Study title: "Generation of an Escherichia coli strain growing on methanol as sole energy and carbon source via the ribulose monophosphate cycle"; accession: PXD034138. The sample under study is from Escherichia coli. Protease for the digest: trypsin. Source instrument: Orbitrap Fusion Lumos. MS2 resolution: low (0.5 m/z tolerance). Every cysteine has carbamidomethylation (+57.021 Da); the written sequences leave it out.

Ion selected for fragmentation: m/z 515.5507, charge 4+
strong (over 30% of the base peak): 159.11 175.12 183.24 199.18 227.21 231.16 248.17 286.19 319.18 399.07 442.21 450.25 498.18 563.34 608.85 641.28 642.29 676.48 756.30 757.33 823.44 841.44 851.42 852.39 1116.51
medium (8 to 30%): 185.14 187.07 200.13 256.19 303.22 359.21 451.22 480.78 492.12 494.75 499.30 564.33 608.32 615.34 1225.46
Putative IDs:
1. IKIYTGTSKLIYDLFGVK - 0.80
2. something unlisted - 0.20
Ion assignments: 563.34 y5, 676.48 b6, 642.29 y11++, 450.25 y4, 841.44 y7, 564.33 y5 isotope, 303.22 y3